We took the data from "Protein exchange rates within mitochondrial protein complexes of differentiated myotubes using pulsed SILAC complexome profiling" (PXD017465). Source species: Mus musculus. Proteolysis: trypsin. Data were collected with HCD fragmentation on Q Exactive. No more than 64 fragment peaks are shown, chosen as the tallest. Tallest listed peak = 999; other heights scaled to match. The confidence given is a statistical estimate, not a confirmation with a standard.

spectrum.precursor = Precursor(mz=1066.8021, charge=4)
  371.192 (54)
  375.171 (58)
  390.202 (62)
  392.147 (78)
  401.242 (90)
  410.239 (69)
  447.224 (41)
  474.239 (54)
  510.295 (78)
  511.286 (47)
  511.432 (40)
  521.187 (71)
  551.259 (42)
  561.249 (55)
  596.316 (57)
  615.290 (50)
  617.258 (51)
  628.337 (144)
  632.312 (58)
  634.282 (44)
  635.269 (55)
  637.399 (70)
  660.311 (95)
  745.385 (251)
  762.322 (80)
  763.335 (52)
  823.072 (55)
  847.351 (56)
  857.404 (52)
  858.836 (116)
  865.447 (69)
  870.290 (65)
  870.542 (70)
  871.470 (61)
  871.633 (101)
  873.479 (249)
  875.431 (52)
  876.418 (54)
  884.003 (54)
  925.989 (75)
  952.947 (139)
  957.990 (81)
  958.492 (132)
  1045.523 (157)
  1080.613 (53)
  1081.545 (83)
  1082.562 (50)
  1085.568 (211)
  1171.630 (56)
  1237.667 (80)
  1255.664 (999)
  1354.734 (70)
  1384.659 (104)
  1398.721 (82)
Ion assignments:
| m/z | ion |
|---|---|
| 745.385 | y7 |
| 873.479 | y8 +K |
| 1045.523 | y10 +GD |
| 1255.664 | y12 +PI |
| 628.337 | y12^2 |
| 1354.734 | y13 +V |
| 957.990 | y18^2 |
| 392.147 | b3 +EDF |
| 521.187 | b4 +E |
| 634.282 | b5 +L |
| 762.322 | b6 +Q |
| 1398.721 | b12 |
| 1237.667 | y12-H2O |
| 925.989 | y18-CH4SO^2 |
| 857.404 | b7-H2O |
| 371.192 | internal-ELQ |
| 375.171 | internal-GGM[+15.9949]L |
| 390.202 | internal-FEL |
| 510.295 | internal-PLALD |
| 511.286 | internal-PIGDK |
| 958.492 | y18^2 iso1 |
Best hit: EDFELQLNKPLALDSVFSTSLWGGM[+15.9949]LVPIGDKPSSIADR at M+2
Certainty: 90%
Other contenders: n/a
Modifications: oxidation on M25; Matched intensity: 56%; Bond coverage: 11 of 38; Protein: Sorting and assembly machinery component 50 homolog (Samm50, Q8BGH2); Precursor neutral mass: 4263.179 Da (M+2 peak)